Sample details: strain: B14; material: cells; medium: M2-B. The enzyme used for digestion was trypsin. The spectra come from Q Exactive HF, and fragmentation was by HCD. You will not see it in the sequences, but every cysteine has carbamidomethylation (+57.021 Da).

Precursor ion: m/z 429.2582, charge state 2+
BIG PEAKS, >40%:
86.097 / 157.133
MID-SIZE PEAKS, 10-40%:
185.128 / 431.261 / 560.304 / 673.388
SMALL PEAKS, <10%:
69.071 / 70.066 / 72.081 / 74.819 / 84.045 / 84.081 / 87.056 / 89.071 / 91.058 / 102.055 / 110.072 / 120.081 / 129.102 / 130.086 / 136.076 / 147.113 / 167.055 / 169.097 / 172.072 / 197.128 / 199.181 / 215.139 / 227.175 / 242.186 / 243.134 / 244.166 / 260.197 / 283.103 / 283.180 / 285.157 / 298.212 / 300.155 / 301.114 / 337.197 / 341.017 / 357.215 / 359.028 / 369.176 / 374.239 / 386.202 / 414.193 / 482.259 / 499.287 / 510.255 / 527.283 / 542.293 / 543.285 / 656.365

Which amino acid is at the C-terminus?
Lysine, i.e. K.

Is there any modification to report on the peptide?
No, there is none to report.

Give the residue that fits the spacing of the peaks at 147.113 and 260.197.
The residue matching the gap of 113.084 is leucine or isoleucine (L/I), residue mass 113.084.

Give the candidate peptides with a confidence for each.
#1 AILEGNLK [0.99]

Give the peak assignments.
147.11 is y1, 260.20 is y2, 374.24 is y3, 431.26 is y4, 560.30 is y5, 673.39 is y6, 337.20 is y6^2, 185.13 is b2, 298.21 is b3, 129.10 is y1-H2O, 130.09 is y1-NH3, 242.19 is y2-H2O, 357.22 is y3-NH3, 542.29 is y5-H2O, 656.37 is y6-NH3, 157.13 is a2, 172.07 is int GN, 199.18 is int IL-CO, 215.14 is int LE-CO, 227.18 is int IL, 243.13 is int LE, 283.10 is int EGN-H2O, 285.16 is int GNL, 300.16 is int LEG, 301.11 is int EGN, 84.05 is Imm-E-H2O, 84.08 is Imm-K-NH3, 86.10 is Imm-L/I, 87.06 is Imm-N, 102.06 is Imm-E

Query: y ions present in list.
y1, y2, y3, y4, y5 and y6.

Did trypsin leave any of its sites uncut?
None were missed.

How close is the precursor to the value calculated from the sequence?
Compared with the calculated m/z (429.2582), the error amounts to 0.0 ppm.

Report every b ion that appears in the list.
b2 and b3.